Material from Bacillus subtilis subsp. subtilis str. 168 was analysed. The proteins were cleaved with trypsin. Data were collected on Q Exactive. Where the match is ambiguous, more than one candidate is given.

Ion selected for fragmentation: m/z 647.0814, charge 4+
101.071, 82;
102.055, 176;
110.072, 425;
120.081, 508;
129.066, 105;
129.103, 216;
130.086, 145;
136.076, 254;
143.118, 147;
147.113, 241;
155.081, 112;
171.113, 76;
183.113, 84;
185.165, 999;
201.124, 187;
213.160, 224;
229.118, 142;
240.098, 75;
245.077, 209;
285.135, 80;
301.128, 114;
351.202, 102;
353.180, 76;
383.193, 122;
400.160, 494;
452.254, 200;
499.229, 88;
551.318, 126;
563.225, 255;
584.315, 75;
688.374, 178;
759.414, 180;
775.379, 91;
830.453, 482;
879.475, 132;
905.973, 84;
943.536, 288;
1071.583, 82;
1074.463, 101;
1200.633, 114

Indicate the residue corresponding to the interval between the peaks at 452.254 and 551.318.
Difference 99.064, in line with valine (V) (residue mass 99.068).

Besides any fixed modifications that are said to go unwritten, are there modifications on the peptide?
No modifications to list.

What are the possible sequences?
IVDFHYPGLDEVEQLAAHVTGFK
Estimated confidence: high

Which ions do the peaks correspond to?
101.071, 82 immonium Q;
102.055, 176 immonium E;
110.072, 425 immonium H;
120.081, 508 immonium F;
129.066, 105 ?;
129.103, 216 y1-H2O;
130.086, 145 y1-NH3;
136.076, 254 immonium Y;
143.118, 147 internal GL-CO;
147.113, 241 y1;
155.081, 112 internal PG;
171.113, 76 internal GL;
183.113, 84 internal VT-H2O;
185.165, 999 a2;
201.124, 187 internal VT;
213.160, 224 b2;
229.118, 142 internal LD;
240.098, 75 ?;
245.077, 209 internal DE;
285.135, 80 internal FH;
301.128, 114 internal HY;
351.202, 102 y3;
353.180, 76 ?;
383.193, 122 internal PGLD;
400.160, 494 internal DFH;
452.254, 200 y4;
499.229, 88 internal VDFH;
551.318, 126 y5;
563.225, 255 internal DFHY;
584.315, 75 ?;
688.374, 178 y6;
759.414, 180 y7;
775.379, 91 b6;
830.453, 482 y8;
879.475, 132 ?;
905.973, 84 y17++;
943.536, 288 y9;
1071.583, 82 y10;
1074.463, 101 ?;
1200.633, 114 y11

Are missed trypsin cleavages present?
There are none.

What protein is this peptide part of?
Peroxide operon regulator (perR, P71086), residues 102 to 124.

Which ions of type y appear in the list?
y1, y3, y4, y5, y6, y7, y8, y9, y10, y11 and y17.

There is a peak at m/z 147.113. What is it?
The ion y1 accounts for m/z 147.113: the last residue (K), charge 1+.